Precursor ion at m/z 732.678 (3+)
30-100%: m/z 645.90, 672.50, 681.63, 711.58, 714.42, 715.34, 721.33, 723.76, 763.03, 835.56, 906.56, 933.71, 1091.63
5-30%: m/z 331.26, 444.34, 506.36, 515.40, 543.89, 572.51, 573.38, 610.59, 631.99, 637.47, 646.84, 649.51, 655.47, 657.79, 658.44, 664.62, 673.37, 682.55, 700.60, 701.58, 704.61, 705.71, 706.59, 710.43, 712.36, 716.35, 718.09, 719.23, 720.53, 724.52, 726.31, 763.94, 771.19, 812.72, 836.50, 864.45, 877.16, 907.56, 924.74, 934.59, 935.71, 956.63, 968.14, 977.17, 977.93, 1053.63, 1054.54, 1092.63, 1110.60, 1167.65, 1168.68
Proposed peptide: FHHGTNTSM(+15.99)GGFAYVEISPK (almost certain)
Chemical formula: C98H142N26O30S
Theoretical neutral mass: 2195.0106 Da
Measured neutral mass: 2195.012 Da
Order not shown by the fragments: F1-H2, H3-S8, P19-K20
Fragment assignments:
y(3)	331.26
y(4)	444.34
b(9)(2+)	515.40
b(10)(2+)	543.89
b(11)(2+)	572.51
y(5)	573.38
b(12)(2+)	645.90
y(6)-NH3	655.47
y(12)(2+)	657.79
y(6)	672.50
y(6) M+1	673.37
b(13)(2+)	681.63
b(14)(2+)	763.03
b(15)(2+)	812.72
y(7)	835.56
y(7) M+1	836.50
b(8)-H2O	864.45
b(16)(2+)	877.16
y(8)	906.56
y(8) M+1	907.56
b(17)(2+)	933.71
y(18)(2+)	956.63
b(18)(2+)	977.17
y(9)	1053.63
y(9) M+1	1054.54
y(10)	1110.60
y(11)	1167.65
y(11) M+1	1168.68

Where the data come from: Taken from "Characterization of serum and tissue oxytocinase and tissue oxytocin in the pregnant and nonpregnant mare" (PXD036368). The sample was taken from Equus caballus. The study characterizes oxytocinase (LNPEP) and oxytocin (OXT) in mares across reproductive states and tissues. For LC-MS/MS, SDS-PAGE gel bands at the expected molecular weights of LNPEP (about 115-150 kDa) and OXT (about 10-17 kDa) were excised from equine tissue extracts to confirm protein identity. The peptides result from digestion with trypsin. The instrument was Orbitrap Fusion. Low-resolution MS/MS; allow 0.5 m/z on fragment masses.